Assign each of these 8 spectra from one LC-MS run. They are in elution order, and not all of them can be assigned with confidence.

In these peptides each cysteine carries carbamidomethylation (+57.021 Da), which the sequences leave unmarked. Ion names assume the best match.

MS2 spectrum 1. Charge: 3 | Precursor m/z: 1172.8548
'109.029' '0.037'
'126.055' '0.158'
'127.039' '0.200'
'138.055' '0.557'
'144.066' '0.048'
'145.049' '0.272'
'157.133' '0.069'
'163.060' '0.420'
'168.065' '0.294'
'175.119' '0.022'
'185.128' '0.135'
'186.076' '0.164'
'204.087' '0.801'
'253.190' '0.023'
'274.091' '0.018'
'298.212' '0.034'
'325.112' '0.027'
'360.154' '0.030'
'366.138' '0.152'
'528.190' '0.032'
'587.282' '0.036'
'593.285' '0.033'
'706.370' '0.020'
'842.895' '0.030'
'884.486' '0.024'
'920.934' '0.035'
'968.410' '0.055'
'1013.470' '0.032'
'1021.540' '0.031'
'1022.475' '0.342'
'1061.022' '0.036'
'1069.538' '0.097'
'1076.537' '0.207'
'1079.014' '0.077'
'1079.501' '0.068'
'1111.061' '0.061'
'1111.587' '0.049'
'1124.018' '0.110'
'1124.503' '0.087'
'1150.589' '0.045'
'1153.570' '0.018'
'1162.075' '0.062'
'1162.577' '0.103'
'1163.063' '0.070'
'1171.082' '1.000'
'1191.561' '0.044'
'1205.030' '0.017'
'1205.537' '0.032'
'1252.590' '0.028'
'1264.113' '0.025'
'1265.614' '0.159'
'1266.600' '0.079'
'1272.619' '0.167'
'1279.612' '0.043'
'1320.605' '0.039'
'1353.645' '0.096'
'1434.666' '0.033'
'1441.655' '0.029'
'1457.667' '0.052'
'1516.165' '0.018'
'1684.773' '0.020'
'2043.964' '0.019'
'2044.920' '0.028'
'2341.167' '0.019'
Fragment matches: 175.12 [y1 +R], 920.93 [y15++], 185.13 [b2 +AL], 298.21 [b3 +L], 884.49 [b8], 1021.54 [b9 +H], 1150.59 [b10 +E], 1265.61 [b11 +D], 157.13 [a2], 138.06 [oxonium HexNAc fragment], 144.07 [oxonium HexNAc fragment], 168.07 [oxonium HexNAc-2H2O], 186.08 [oxonium HexNAc-H2O], 204.09 [oxonium HexNAc], 366.14 [oxonium HexHexNAc], 528.19 [oxonium Hex2HexNAc], 1069.54 [Y0++], 1171.08 [Y1++], 1272.62 [Y2++], 1353.65 [Y3++], 1434.67 [Y4++], 360.15 [internal PFD], 587.28 [internal PFDNL]
Rank 1: ALLPFDNLHEDPCLLTN(+1378.48)R - 90%
Error: +1.2 ppm | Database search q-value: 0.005 | Observed mass: 3515.543 Da | Residues whose order the peaks leave open: A1-L2, P4-L8, P12-N17

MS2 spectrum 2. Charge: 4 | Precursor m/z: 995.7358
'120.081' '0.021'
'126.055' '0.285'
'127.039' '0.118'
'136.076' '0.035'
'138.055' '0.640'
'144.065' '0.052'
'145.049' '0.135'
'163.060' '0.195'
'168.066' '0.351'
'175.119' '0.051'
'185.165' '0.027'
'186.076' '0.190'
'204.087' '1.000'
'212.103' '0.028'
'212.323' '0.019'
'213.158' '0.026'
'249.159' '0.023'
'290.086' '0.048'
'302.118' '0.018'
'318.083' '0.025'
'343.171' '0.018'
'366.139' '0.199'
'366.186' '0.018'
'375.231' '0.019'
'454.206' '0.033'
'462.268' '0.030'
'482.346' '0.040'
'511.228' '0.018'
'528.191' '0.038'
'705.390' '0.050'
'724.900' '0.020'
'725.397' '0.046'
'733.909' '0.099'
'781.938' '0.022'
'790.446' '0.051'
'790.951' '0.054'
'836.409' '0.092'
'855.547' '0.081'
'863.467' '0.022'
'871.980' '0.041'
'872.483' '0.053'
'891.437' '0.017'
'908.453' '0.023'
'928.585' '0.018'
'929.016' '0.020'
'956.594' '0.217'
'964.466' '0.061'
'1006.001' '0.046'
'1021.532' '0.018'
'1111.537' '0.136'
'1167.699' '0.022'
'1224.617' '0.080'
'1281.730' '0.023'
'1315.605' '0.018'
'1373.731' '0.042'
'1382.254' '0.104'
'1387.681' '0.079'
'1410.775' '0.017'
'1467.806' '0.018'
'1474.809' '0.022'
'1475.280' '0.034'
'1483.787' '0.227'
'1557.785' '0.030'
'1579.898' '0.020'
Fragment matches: 175.12 [y1 +R], 375.23 [y3 +TV], 462.27 [y4 +S], 908.45 [y8], 1021.53 [y9 +I], 213.16 [b2 +VI], 482.35 [b4 +LR], 855.55 [b7 +PYL], 956.59 [b8 +T], 1167.70 [b10 +PN], 1281.73 [b11 +N], 705.39 [b12++ +Q], 733.91 [b13++ +G], 1579.90 [b14 +L], 790.45 [b14++], 871.98 [b15++ +Y], 891.44 [y8-NH3], 724.90 [b13-H2O++], 725.40 [b13-NH3++], 781.94 [b14-NH3++], 863.47 [b15-NH3++], 185.17 [a2], 138.06 [oxonium HexNAc fragment], 144.07 [oxonium HexNAc fragment], 168.07 [oxonium HexNAc-2H2O], 186.08 [oxonium HexNAc-H2O], 204.09 [oxonium HexNAc], 366.14 [oxonium HexHexNAc], 528.19 [oxonium Hex2HexNAc], 1382.25 [Y0++], 1483.79 [Y1++], 212.10 [internal PN], 454.21 [internal PNNQ], 511.23 [internal PNNQG], 120.08 [immonium F], 136.08 [immonium Y], 790.95 [b14++ isotope], 872.48 [b15++ isotope]
Rank 1: VILRPYLTPNNQGLYIFQGNSTVR plus an N-glycan near 1216 Da; its composition is open - 90%
Observed mass: 3978.914 Da

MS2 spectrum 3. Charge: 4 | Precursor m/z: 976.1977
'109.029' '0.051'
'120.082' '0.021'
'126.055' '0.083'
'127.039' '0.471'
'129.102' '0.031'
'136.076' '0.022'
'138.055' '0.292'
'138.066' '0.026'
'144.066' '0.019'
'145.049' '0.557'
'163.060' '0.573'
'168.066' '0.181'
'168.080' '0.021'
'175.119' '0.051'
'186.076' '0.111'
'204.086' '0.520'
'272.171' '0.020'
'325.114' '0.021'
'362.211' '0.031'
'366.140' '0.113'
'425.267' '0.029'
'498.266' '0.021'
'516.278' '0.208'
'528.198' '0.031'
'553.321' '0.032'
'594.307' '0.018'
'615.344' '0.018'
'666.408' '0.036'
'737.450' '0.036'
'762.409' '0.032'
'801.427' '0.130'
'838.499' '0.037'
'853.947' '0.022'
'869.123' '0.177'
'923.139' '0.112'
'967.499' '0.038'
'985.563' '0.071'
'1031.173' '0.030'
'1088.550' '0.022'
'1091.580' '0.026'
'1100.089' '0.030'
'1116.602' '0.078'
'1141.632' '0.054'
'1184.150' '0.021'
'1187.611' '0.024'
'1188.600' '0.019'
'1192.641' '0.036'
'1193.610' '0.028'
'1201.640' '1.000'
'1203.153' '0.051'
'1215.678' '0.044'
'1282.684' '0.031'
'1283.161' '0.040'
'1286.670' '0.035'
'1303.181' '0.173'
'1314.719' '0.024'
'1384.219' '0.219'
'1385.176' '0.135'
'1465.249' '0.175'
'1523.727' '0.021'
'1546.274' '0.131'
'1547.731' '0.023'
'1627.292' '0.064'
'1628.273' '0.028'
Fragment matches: 175.12 [y1 +R], 425.27 [y3 +LH], 553.32 [y4 +Q], 666.41 [y5 +L], 737.45 [y6 +A], 838.50 [y7 +T], 985.56 [y8 +F], 1116.60 [y9 +M], 1215.68 [y10 +V], 1314.72 [y11 +V], 967.50 [b9-NH3], 138.06 [oxonium HexNAc fragment], 144.07 [oxonium HexNAc fragment], 168.07 [oxonium HexNAc-2H2O], 186.08 [oxonium HexNAc-H2O], 204.09 [oxonium HexNAc], 366.14 [oxonium HexHexNAc], 528.20 [oxonium Hex2HexNAc], 801.43 [Y1+++], 869.12 [Y2+++], 923.14 [Y3+++], 1031.17 [Y5+++], 1100.09 [Y0++], 1201.64 [Y1++], 1303.18 [Y2++], 1384.22 [Y3++], 1465.25 [Y4++], 1546.27 [Y5++], 120.08 [immonium F], 136.08 [immonium Y]
Rank 1: APPRN(+1702.58)YSVVVMFTALQLHR - 90%
Error: +0.5 ppm | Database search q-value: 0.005 | Observed mass: 3900.762 Da | Residues whose order the peaks leave open: A1-V8, L17-H18

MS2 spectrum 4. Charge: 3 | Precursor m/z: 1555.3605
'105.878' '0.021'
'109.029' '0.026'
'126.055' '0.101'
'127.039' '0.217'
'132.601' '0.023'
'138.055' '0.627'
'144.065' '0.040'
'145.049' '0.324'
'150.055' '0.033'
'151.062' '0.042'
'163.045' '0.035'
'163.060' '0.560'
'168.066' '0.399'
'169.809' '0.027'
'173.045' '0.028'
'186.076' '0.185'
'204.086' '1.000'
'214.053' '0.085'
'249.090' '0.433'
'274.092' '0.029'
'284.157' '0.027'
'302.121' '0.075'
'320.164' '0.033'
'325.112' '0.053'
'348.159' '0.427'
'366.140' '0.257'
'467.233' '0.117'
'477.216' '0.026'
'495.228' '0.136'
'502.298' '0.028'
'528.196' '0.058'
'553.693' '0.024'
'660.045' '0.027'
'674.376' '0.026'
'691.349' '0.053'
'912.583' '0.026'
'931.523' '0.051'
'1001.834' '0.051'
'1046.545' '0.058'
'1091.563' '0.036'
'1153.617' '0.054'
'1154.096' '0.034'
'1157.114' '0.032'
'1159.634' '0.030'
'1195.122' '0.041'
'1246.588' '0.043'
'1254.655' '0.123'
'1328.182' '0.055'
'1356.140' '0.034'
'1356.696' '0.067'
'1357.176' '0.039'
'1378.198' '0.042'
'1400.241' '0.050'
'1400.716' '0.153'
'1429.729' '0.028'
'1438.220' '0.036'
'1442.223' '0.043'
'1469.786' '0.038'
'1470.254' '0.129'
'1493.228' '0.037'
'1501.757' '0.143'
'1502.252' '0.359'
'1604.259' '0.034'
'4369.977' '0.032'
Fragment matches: none made
Rank 1: none found
Observed mass: 4663.060 Da

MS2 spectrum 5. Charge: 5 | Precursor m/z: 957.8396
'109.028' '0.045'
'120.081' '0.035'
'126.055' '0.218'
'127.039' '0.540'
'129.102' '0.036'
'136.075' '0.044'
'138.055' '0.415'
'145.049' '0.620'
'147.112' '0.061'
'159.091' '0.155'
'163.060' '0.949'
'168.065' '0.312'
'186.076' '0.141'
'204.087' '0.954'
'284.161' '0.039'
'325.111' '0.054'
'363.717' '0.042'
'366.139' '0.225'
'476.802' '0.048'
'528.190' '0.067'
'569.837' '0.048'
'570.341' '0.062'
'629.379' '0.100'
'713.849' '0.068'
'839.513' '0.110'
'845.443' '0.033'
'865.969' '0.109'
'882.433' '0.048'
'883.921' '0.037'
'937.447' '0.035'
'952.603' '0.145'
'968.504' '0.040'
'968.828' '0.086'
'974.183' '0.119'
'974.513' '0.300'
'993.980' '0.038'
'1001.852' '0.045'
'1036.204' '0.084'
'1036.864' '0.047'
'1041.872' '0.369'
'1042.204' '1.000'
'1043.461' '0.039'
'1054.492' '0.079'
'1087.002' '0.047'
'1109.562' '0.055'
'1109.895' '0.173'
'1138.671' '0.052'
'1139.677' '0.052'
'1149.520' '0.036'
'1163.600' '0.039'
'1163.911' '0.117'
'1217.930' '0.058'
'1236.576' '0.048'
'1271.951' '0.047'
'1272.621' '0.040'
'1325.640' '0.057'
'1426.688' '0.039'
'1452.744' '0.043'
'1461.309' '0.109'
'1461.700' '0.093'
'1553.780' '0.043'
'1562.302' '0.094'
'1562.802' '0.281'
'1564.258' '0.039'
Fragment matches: 147.11 [y1 +K], 882.43 [y7], 1054.49 [y9 +GD], 1325.64 [y12 +GTI], 1426.69 [y13 +T], 713.85 [y13++], 629.38 [b5], 363.72 [b6++ +P], 839.51 [b7 +I], 952.60 [b8 +L], 476.80 [b8++], 1138.67 [b9 +W], 569.84 [b9++], 129.10 [y1-H2O], 138.06 [oxonium HexNAc fragment], 168.07 [oxonium HexNAc-2H2O], 186.08 [oxonium HexNAc-H2O], 204.09 [oxonium HexNAc], 366.14 [oxonium HexHexNAc], 528.19 [oxonium Hex2HexNAc], 974.18 [Y0+++], 1041.87 [Y1+++], 1109.56 [Y2+++], 1163.60 [Y3+++], 1562.30 [Y1++], 120.08 [immonium F], 136.08 [immonium Y], 159.09 [immonium W], 570.34 [b9++ isotope], 974.51 [Y0+++ isotope], 1042.20 [Y1+++ isotope], 1109.90 [Y2+++ isotope], 1139.68 [b9 isotope], 1562.80 [Y1++ isotope]
Rank 1: RPYIVPILWLN(+1864.63)ETGTIGDEKAEMFK - 90%
Error: +1.5 ppm | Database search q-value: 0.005 | Observed mass: 4784.162 Da | Residues whose order the peaks leave open: R1-V5, L10-E12, G14-I16, G17-D18, E19-F24

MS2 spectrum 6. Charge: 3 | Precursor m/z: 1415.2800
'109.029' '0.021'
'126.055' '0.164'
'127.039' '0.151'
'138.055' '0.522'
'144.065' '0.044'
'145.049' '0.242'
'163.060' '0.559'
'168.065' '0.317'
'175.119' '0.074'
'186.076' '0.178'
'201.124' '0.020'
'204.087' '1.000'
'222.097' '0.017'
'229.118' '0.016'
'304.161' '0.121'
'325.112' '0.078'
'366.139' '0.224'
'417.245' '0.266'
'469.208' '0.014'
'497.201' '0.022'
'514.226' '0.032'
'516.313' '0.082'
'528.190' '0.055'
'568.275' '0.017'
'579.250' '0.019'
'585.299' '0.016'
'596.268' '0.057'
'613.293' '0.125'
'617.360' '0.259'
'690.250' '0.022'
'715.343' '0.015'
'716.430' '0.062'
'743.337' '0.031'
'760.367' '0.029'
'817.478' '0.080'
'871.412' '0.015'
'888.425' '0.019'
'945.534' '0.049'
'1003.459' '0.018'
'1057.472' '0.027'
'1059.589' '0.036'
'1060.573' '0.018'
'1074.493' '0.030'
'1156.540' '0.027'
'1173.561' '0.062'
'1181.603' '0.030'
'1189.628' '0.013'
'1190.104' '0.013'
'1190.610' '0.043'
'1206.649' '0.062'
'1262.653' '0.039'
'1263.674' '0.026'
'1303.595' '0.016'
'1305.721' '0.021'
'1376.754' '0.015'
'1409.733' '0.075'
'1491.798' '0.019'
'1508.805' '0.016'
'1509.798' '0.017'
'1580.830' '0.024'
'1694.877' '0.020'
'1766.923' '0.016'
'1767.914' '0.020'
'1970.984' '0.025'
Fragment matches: none made
Rank 1: none found
Observed mass: 4242.818 Da

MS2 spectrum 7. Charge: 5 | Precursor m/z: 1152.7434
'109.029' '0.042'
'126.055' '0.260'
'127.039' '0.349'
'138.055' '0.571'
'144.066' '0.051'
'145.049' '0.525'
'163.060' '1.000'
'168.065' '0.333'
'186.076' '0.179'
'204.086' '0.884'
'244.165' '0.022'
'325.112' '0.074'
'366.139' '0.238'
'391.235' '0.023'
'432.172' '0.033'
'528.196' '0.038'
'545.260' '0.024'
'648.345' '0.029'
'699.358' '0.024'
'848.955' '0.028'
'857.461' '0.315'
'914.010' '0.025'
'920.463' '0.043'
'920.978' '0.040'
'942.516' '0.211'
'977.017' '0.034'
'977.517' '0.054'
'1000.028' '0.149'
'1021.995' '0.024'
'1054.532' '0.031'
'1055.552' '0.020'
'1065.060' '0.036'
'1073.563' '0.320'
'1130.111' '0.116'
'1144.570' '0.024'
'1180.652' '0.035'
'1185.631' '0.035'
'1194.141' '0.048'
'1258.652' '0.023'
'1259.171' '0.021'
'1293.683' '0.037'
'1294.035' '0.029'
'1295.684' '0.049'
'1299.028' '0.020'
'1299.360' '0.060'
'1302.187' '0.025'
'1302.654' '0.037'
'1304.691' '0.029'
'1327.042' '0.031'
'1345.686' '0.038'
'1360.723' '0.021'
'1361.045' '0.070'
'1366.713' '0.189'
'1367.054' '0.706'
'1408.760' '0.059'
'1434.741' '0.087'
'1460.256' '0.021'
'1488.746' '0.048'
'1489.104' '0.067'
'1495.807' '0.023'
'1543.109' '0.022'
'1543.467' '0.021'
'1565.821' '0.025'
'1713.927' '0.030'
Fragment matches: 244.17 [y2 +PK], 391.24 [y3 +F], 699.36 [y6 +GNH], 1054.53 [y9 +NLQ], 1304.69 [y11 +HL], 1713.93 [y15], 857.46 [y15++], 914.01 [y16++ +L], 942.52 [y17++ +G], 1000.03 [y18++ +D], 1073.56 [y19++ +F], 1130.11 [y20++ +L], 1194.14 [y21++ +Q], 1258.65 [y22++ +E], 1302.19 [y23++ +S], 1345.69 [y24++ +S], 848.96 [y15-NH3++], 1065.06 [y19-NH3++], 1185.63 [y21-NH3++], 1293.68 [y23-NH3++], 138.06 [oxonium HexNAc fragment], 144.07 [oxonium HexNAc fragment], 168.07 [oxonium HexNAc-2H2O], 186.08 [oxonium HexNAc-H2O], 204.09 [oxonium HexNAc], 366.14 [oxonium HexHexNAc], 528.20 [oxonium Hex2HexNAc], 1299.03 [Y0+++], 1366.71 [Y1+++], 432.17 [internal SSEQ], 1299.36 [Y0+++ isotope], 1367.05 [Y1+++ isotope]
Rank 1: VLN(+1864.63)LSHSLLDISSEQLFDGLPALQHLNLQGNHFPK - 90%
Error: +0.6 ppm | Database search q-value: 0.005 | Observed mass: 5758.681 Da | Residues whose order the peaks leave open: V1-I11, P21-Q24, H25-L26, N27-Q29, G30-H32, P34-K35

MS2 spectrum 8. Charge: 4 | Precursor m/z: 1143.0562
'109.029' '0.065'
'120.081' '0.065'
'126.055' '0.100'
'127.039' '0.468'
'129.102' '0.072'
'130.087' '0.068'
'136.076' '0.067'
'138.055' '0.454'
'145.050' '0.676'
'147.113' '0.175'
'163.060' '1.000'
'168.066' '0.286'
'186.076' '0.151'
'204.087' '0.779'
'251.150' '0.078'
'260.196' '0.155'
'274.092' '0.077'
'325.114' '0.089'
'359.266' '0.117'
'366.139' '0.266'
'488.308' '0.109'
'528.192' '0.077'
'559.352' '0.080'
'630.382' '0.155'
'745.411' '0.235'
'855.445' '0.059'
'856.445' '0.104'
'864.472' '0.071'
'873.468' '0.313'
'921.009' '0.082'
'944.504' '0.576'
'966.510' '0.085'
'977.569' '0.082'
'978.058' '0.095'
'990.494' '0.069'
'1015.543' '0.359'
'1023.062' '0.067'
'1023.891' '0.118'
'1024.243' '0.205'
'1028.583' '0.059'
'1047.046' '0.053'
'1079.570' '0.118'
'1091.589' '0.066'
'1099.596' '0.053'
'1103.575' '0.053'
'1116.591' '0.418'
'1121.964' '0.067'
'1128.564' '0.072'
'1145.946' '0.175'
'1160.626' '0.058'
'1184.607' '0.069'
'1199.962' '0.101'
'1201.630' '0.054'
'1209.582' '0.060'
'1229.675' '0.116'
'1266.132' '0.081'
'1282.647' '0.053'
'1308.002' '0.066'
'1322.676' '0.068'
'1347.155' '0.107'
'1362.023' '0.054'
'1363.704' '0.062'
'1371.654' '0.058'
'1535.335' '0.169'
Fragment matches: none made
Rank 1: not identified
Observed mass: 4568.196 Da

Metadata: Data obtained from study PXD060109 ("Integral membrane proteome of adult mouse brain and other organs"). Taxon: Mus musculus. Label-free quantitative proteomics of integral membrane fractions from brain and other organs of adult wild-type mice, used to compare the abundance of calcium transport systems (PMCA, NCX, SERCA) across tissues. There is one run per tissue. Digest: trypsin.